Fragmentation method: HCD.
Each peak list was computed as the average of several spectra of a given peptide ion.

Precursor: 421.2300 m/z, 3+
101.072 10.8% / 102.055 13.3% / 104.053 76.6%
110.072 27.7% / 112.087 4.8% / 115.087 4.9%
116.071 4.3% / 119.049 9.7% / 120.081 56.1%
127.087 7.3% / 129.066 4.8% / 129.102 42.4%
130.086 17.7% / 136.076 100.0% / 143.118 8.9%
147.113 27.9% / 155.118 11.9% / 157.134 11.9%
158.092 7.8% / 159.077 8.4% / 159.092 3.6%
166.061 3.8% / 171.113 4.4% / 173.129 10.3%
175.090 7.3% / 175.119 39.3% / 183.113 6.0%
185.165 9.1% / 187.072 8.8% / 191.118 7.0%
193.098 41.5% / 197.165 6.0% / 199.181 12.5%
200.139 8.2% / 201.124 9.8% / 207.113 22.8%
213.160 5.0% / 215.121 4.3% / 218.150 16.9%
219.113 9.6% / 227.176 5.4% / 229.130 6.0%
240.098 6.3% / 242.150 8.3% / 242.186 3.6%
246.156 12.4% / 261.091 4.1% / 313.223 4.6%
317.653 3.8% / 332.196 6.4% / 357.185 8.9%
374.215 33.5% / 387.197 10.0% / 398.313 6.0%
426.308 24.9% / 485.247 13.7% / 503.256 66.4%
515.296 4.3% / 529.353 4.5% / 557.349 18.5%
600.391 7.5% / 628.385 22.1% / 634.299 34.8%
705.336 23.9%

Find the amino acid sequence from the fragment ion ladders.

For the precursor at m/z 421.2300 in charge state 3+, the neutral mass is 1260.668 Da.

The y ladder begins at 19.018 (water plus a proton) and is read from the C-terminus:
y1 175.119: +156.101 = R
y2 246.156: +71.037 = A
y3 374.215: +128.059 = Q
y4 503.256: +129.041 = E
y5 634.299: +131.043 = M
y6 705.336: +71.037 = A
Last y -> MH+ (whole peptide): 556.34 = residues not identified by this step

Stepping through the b ions from the N-terminus, beginning from a proton (1.007):
b2 242.186: +241.179 = possibly K + L/I (order not shown)
b3 313.223: +71.037 = A
b4 426.308: +113.085 = L/I
b5 557.349: +131.041 = M
b6 628.385: +71.036 = A

These singly charged ions give only part of the sequence: [gap 241.179]ALMAMEQAR. L = Leu or Ile.

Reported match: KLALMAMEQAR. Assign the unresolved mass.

241.179: KL, 241.179 by calculation
Calculated mass 1260.668 Da; observed 1260.668 Da.

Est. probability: 0.99
Fragment annotation:
104.053 → imm. M
503.256 → y4
175.119 → y1
634.299 → y5
374.215 → y3
426.308 → b4
705.336 → y6
628.385 → b6
557.349 → b5
485.247 → y4-18
102.055 → imm. E
246.156 → y2
101.072 → imm. Q
357.185 → y3-17
158.092 → y1-17
600.391 → a6
398.313 → a4
229.130 → y2-17
112.087 → imm. R-17
313.223 → b3
529.353 → a5
317.653 → y5^2
242.186 → b2